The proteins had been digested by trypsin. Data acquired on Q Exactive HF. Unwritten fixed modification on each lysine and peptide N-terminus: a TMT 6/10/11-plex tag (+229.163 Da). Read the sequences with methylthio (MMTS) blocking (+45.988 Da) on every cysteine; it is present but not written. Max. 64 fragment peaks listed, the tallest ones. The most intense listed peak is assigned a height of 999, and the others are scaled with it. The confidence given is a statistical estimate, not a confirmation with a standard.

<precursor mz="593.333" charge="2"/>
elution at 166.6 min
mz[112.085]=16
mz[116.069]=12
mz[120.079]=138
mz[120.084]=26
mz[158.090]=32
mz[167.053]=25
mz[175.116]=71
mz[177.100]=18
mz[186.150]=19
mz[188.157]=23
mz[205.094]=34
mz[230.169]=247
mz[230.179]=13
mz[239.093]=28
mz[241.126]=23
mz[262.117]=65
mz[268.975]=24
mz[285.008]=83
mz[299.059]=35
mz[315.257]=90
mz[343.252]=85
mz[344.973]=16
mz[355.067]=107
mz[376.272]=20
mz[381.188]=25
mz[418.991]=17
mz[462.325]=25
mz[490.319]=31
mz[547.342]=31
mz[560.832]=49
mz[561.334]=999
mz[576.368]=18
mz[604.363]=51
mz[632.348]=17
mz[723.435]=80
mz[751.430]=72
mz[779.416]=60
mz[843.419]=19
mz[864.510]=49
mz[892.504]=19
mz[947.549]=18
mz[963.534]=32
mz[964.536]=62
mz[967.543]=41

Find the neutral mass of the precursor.
Neutral mass = 2 × (m/z − 1.00728) = 1184.651 Da.

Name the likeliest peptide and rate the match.
IFGGFLM(ox)R
Estimated probability: 98%

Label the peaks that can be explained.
{"561.334": "p-CH4SO 2+", "230.169": "intact tag", "120.079": "imm. F", "315.257": "a1", "343.252": "b1", "723.435": "a5", "751.430": "b5", "175.116": "y1", "262.117": "internal-FGG", "779.416": "y7-CH4SO", "604.363": "b4", "864.510": "b6", "158.090": "y1-NH3", "490.319": "b2", "547.342": "b3", "462.325": "a2", "843.419": "y7", "576.368": "a4", "947.549": "b7-CH4SO", "632.348": "y6-CH4SO", "112.085": "imm. R-NH3"}

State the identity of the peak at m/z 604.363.
m/z 604.363, ion b4, the first 4 residues (IFGG), charge 1+.

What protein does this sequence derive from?
Acyl-coenzyme A thioesterase 9, mitochondrial (Acot9, Q9R0X4, Mus musculus), residues 310 to 317; the same sequence is also encoded elsewhere (other genes: 2).